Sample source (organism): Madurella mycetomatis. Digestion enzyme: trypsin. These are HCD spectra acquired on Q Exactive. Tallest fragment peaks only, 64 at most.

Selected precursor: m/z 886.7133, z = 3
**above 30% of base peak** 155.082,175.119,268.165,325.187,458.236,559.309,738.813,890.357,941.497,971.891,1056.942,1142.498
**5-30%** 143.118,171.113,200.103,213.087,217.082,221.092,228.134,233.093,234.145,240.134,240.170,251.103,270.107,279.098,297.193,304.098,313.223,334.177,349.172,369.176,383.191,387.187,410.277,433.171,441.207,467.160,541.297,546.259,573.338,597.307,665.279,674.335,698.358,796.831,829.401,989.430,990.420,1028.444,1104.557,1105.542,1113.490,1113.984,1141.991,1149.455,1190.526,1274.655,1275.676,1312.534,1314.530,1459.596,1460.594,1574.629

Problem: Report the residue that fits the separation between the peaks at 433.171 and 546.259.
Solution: It works out to 113.088, which fits leucine or isoleucine (L/I) (residue mass 113.084).

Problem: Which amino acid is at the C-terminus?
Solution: Arginine, symbol R.

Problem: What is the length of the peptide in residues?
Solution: 22 residues long.

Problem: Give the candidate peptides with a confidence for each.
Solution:
- YDPGIGIYGMDFYC[+57.0215]C[+57.0215]MTRPGER | very high

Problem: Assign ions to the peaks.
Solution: 143.118: int. GI-CO; 155.082: int. PG; 171.113: int. GI; 175.119: y1+; 213.087: int. DP; 221.092: int. YG; 228.134: int. GIG; 251.103: a2+; 268.165: int. PGI; 270.107: int. DPG; 279.098: b2+; 304.098: int. GMD; 325.187: int. PGIG; 334.177: int. GIY; 383.191: int. DPGI; 433.171: b4+; 441.207: y4-NH3+; 458.236: y4+; 467.160: int. YGMD; 546.259: b5+; 597.307: y5-NH3+; 665.279: y10++; 698.358: b7-H2O+; 738.813: y11++; 829.401: y7-NH3+; 890.357: y14++; 971.891: y15++; 989.430: y8-NH3+; 1056.942: y17++; 1113.490: y18++; 1113.984: y18++ iso1; 1141.991: y19++; 1142.498: y19++ iso1; 1190.526: y20++; 1312.534: y10-NH3+; 1459.596: y11-NH3+; 1460.594: y11-NH3+ iso1; 1574.629: y12-NH3+